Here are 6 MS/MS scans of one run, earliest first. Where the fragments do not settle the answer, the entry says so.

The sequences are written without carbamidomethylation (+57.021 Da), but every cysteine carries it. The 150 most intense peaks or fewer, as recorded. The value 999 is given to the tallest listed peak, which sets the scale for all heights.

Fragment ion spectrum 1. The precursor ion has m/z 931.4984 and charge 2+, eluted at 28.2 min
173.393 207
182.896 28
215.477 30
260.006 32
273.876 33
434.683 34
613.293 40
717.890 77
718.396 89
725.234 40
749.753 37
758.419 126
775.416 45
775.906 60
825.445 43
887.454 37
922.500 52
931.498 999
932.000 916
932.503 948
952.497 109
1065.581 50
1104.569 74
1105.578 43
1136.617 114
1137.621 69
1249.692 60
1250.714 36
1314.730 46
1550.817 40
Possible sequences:
  VNVN[+0.9840]GGAIALGHPLGASGTR (probable, 90%)
Explained intensity: 85%
Bonds covered: 8 of 19
Species: Ferrimicrobium acidiphilum
Measured neutral mass: 1860.982 Da
Peaks accounted for: y8+ 758.419; y10+ +GH 952.497; y11+ +L 1065.581; y12+ +A 1136.617; y13+ +I 1249.692; y16++ +GGA 717.890; y17++ +N[+0.9840] 775.416; b7+ 613.293; b12+ 1104.569; b14+ +PL 1314.730; p-H2O++ 922.500; p++ 931.498; y16++ isotope 718.396; p++ isotope 932.000; p++ 2nd isotope 932.503; b12+ isotope 1105.578; y12+ isotope 1137.621

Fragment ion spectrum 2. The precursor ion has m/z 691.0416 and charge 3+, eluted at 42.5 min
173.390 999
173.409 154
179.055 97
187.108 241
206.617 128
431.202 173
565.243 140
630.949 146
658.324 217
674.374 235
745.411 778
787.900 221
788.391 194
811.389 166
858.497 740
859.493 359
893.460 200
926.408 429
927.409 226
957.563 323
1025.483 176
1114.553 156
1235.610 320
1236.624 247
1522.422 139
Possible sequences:
  LQDMAVLTGGQVIAEEVGLK (probable, 90%)
Explained intensity: 39%
Bonds covered: 5 of 19
Species: Ferrimicrobium acidiphilum
Measured neutral mass: 2070.103 Da
Cleavage: one end was not made by the enzyme
Peaks accounted for: y6+ 674.374; y7+ +A 745.411; y8+ +I 858.497; y9+ +V 957.563; b6+ 658.324; b11+ 1114.553; y8+ isotope 859.493

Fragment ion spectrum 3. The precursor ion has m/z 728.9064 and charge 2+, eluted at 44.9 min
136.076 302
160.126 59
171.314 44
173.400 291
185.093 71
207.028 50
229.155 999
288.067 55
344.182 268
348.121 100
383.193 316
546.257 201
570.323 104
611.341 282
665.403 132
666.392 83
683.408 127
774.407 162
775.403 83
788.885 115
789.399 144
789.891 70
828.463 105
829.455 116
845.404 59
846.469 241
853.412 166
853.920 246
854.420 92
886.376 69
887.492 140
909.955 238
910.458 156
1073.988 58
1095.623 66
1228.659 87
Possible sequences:
  QIASLGIYPAVDPL (probable, 90%)
Explained intensity: 60%
Bonds covered: 5 of 13
Species: Ferrimicrobium acidiphilum
Measured neutral mass: 1455.798 Da
Cleavage: one end was not made by the enzyme
Peaks accounted for: y2+ +PL 229.155; y3+ +D 344.182; y6+ +PAV 611.341; y7+ +Y 774.407; y8+ +I 887.492; b6+ 570.323; b7+ +I 683.408; b8+ +Y 846.469; b12+ 1228.659; b4-NH3+ 383.193; b7-H2O+ 665.403; b8-H2O+ 828.463; b8-NH3+ 829.455; b11-H2O+ 1095.623; immonium Y 136.076; y7+ isotope 775.403

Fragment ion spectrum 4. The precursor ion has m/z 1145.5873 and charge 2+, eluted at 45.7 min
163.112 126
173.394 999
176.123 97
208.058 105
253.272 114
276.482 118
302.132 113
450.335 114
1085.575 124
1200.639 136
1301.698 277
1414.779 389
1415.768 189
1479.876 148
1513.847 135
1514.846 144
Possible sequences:
  AM[+15.9949]LQDMAVLTGGQ[+0.9840]VIAEEVGLK (unlikely, 25%)
  AMLQDM[+15.9949]AVLTGGQ[+0.9840]VIAEEVGLK (unlikely, 25%)
  another sequence or form (possible, 50%)
Measured neutral mass: 2289.160 Da
Peaks accounted for, assuming the first: y12+ 1200.639; y13+ +T 1301.698; y14+ +L 1414.779; y15+ +V 1513.847; y15+ isotope 1514.846

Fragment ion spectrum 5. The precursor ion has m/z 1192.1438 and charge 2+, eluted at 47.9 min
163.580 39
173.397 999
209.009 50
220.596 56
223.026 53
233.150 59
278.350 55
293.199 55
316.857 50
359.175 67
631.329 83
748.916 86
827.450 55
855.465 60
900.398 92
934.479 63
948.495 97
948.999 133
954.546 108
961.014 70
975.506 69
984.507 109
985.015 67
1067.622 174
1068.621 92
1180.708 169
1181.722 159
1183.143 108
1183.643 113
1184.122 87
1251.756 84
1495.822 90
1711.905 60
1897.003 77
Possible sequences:
  VMQSGKPLLIIAEDVDGEALATL (probable, 90%)
Explained intensity: 40%
Bonds covered: 10 of 22
Species: Ferrimicrobium acidiphilum
Measured neutral mass: 2382.273 Da
Cleavage: one end was not made by the enzyme
Peaks accounted for: y2+ +TL 233.150; b3+ +VMQ 359.175; b6+ +SGK 631.329; b9+ +PLL 954.546; b10+ +I 1067.622; b11+ +I 1180.708; b12+ +A 1251.756; b14+ +ED 1495.822; b16++ +VD 855.465; b18++ +GE 948.495; b19-NH3++ 975.506; p-H2O++ 1183.143; b18++ isotope 948.999; b10+ isotope 1068.621; p-H2O++ isotope 1183.643

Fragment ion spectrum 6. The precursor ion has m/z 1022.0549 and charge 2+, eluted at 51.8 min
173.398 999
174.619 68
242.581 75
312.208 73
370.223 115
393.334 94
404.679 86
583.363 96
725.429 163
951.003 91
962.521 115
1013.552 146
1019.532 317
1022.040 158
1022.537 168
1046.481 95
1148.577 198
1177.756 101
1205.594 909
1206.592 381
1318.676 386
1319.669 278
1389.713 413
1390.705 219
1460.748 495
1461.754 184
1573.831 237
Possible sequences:
  WIGLLAALGEGAW[+31.9898]SANLLR (unlikely, 35%)
  another sequence or form (likely, 65%)
Measured neutral mass: 2042.095 Da
Peaks accounted for: y8+ 962.521; y9+ +G 1019.532; y10+ +E 1148.577; y11+ +G 1205.594; y12+ +L 1318.676; y13+ +A 1389.713; y14+ +A 1460.748; y15+ +L 1573.831; b5+ 583.363; b7+ +AA 725.429; p-NH3++ 1013.552; y11+ isotope 1206.592; y12+ isotope 1319.669; y13+ isotope 1390.705; y14+ isotope 1461.754

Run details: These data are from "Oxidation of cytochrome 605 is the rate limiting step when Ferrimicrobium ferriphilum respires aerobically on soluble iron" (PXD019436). Species of origin: Ferrimicrobium acidiphilum DSM 19497. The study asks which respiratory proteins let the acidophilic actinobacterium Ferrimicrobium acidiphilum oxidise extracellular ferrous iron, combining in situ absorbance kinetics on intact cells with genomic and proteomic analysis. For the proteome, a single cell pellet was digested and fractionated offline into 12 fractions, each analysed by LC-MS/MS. Recorded for this sample: run type: fraction series; strain: DSM 19497; material: cells; fraction: basic reverse phase fraction 11. Proteins were proteolysed with trypsin. Instrument: Orbitrap Fusion; fragmentation: HCD.